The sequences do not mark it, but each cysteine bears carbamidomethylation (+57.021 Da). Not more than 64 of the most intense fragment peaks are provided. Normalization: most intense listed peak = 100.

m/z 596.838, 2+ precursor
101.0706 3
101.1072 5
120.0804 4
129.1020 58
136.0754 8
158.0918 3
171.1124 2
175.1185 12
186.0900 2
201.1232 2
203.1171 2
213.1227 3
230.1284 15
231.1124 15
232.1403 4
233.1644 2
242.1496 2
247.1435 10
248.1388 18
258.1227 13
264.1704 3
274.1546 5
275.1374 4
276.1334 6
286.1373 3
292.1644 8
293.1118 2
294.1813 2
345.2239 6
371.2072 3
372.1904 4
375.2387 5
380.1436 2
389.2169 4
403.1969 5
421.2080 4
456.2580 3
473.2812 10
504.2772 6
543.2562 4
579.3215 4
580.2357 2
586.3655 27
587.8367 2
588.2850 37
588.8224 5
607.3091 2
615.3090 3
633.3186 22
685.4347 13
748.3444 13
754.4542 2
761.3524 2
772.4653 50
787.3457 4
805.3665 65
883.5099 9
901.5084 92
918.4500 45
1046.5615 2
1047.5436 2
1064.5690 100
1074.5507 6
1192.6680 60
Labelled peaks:
175.1185  y1 +R
232.1403  y2 +G
345.2239  y3 +L
473.2812  y4 +Q
586.3655  y5 +L
685.4347  y6 +V
772.4653  y7 +S
901.5084  y8 +E
1064.5690  y9 +Y
292.1644  b2 +KY
421.2080  b3 +E
607.3091  b5 +SV
158.0918  y1-NH3
456.2580  y4-NH3
754.4542  y7-H2O
1046.5615  y9-H2O
1047.5436  y9-NH3
274.1546  b2-H2O
275.1374  b2-NH3
403.1969  b3-H2O
101.1072  a1
264.1704  a2
587.8367  parent-H2O^2
1192.6680  parent
171.1124  int(LG)
242.1496  int(LQ)
293.1118  int(YE)
380.1436  int(YES)
101.0706  Q immonium
136.0754  Y immonium
Potential peptides:
1) KYESVLQLGR (0.99)
Modified residues: none; Molecular formula: C53H89N15O16; Bond coverage: 9 of 9; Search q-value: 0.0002; Measured neutral mass: 1191.661 Da; Residues the ladder does not order: none

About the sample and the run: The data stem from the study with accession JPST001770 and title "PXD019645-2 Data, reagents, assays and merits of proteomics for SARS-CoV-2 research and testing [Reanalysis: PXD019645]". Proteolysis was carried out with trypsin. MS instrument: Orbitrap Fusion Lumos.